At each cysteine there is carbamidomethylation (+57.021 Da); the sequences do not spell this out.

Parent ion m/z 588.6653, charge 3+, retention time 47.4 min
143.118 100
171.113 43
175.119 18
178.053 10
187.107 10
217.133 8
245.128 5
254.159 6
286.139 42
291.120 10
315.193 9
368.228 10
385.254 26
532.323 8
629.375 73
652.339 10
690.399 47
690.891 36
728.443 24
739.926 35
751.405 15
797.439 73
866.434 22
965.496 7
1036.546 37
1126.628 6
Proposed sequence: AVDVPRPSVDVPFPLR
How sure: 99%
PTMs: none | Chemical formula: C81H130N22O22 | Error: +0.6 ppm | Cleavages seen: 9 of 15 | From protein: Terpene synthase (RAM_06720, A0A9R0U6P5) | Protein positions: 379-394 | Measured neutral mass: 1762.974 Da
Annotation: 143.118 is a2 | 797.439 is y14(2+) | 629.375 is y5 | 690.399 is y12(2+) | 171.113 is b2 | 286.139 is b3 | 1036.546 is b10 | 739.926 is y13(2+) | 385.254 is y3 | 728.443 is y6 | 175.119 is y1 | 652.339 is PRPSVD internal | 368.228 is y3-NH3 | 187.107 is SV internal | 315.193 is y5(2+) | 217.133 is PF-CO internal | 532.323 is y4 | 1126.628 is y10 | 254.159 is PR internal | 245.128 is PF internal

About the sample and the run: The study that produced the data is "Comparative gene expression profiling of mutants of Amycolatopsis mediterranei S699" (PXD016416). The sample under study is from Amycolatopsis mediterranei S699. Sample conditions: material: cells. The digest was prepared with trypsin. The data come from Q Exactive.